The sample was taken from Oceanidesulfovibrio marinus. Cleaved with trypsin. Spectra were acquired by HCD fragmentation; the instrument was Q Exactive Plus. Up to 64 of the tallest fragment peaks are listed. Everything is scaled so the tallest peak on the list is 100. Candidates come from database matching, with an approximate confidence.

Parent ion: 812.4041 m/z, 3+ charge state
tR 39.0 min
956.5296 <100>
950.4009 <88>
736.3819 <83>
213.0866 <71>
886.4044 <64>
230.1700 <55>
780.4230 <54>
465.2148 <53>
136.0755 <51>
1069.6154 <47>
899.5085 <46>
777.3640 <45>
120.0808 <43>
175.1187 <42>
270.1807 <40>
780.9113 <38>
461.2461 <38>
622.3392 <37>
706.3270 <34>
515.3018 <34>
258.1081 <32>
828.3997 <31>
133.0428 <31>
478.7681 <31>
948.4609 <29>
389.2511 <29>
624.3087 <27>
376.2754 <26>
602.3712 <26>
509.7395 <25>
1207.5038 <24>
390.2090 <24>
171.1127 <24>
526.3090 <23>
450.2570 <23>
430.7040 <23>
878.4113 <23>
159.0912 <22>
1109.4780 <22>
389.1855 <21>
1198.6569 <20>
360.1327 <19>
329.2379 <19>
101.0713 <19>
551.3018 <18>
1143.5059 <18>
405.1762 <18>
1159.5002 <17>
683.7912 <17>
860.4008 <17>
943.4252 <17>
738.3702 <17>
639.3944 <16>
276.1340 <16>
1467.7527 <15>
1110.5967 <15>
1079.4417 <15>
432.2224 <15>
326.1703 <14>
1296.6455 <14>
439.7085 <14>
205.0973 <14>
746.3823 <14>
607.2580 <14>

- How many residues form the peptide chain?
  A total of 19 residues.

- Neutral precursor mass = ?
  The neutral mass is 2434.190 Da, from (m/z − 1.00728) × 3.

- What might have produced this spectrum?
  [TMT6plex]-M[Oxidation]DDVATC[Carbamidomethyl]AQEIGPYLHTLR
Match confidence: very strong

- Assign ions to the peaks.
    101.0713 Imm-Q
  133.0428 Imm-C(cam)
  136.0755 Imm-Y
  175.1187 y1
  230.1700 cleaved tag
  360.1327 internal C[Carbamidomethyl]AQ
  389.2511 y3
  450.2570 y7^2
  478.7681 y8^2
  526.3090 y4
  607.2580 b3
  639.3944 y5
  706.3270 b4
  777.3640 b5
  860.4008 b6-H2O
  878.4113 b6
  899.5085 y7
  956.5296 y8
  1069.6154 y9
  1109.4780 b8
  1198.6569 y10

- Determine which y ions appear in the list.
  y1, y3, y4, y5, y7, y8, y9 and y10.

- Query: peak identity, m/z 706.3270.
  The ion b4 accounts for m/z 706.3270: the first 4 residues (MDDV), charge 1+.

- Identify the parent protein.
  GAF domain-containing protein (DQK91_13385, A0A6P1ZES4), residues 1 to 19.

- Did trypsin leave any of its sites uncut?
  No, none.